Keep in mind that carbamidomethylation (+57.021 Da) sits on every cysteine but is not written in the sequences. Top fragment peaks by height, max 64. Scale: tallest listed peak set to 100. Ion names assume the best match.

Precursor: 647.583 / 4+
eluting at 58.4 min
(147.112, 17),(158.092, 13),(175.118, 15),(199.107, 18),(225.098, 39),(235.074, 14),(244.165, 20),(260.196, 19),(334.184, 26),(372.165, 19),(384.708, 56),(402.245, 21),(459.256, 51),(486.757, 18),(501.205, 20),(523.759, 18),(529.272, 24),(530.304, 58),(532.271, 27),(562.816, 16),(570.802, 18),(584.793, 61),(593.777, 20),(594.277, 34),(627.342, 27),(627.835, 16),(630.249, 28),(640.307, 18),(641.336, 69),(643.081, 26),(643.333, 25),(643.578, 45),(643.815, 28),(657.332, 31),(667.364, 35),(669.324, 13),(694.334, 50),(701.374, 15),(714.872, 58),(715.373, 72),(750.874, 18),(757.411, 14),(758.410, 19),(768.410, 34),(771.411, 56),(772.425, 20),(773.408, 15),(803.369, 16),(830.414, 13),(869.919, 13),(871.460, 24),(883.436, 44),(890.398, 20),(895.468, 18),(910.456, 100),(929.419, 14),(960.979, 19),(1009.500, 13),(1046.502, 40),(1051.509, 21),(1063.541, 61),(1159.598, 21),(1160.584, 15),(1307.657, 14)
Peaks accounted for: 175.12 [y1], 402.25 [y3], 530.30 [y4], 667.36 [y5], 334.18 [y5^2], 768.41 [y6], 384.71 [y6^2], 883.44 [y7], 1046.50 [y8], 523.76 [y8^2], 1009.50 [y16^2], 584.79 [b9^2], 641.34 [b10^2], 714.87 [b11^2], 771.41 [b12^2], 910.46 [b14^2], 960.98 [b15^2], 158.09 [y1-17], 643.08 [p-18^4], 643.33 [p-18^4 iso1], 643.58 [p-18^4 iso2], 715.37 [b11^2 iso1]
Putative peptide: RRQEELNNQLFLYDTHQNLR (99%)
Mods: none; Chemical formula: C111H175N37O35; Backbone bonds with an ion: 11 of 19; Source protein: 1-phosphatidylinositol 4,5-bisphosphate phosphodiesterase gamma-2 (PLCG2, P16885); Residues: 1205-1224; Measured neutral mass: 2586.303 Da; Residues the ladder does not order: R1-E4, E5-Q9, N18-L19

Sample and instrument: The sample derives from Homo sapiens. Sample details: strain: NB4; material: cells; medium: RPMI-1640; method: label-free nanoLC-MS/MS, Q Exactive, Top10 HCD. Digestion enzyme: trypsin. The technique used to fragment the peptides was HCD.